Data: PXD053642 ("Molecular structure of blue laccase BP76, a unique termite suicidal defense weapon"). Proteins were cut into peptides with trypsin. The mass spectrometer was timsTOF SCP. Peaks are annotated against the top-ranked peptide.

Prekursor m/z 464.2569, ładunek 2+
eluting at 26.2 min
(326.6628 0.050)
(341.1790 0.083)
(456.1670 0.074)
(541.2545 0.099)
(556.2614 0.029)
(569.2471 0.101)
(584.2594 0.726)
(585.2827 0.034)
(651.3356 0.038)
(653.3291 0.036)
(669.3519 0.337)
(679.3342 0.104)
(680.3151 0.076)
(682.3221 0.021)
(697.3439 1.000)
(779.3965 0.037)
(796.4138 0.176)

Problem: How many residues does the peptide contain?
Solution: 8 residues.

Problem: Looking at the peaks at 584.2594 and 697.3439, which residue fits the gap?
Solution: The separation is 113.0845, consistent with leucine or isoleucine (L/I) at residue mass 113.0841.

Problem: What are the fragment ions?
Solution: {"b3": 341.1790, "b5": 584.2594, "a6": 669.3519, "b6-H2O": 679.3342, "b6-NH3": 680.3151, "b6": 697.3439, "b7-NH3": 779.3965, "b7": 796.4138}

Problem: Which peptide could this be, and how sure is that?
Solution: KPDENIVL, 0.95

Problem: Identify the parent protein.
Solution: Laccase BP76 (A0A0S3AND7), residues 427 to 434.

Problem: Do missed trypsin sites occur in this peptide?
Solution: Missed sites: 0.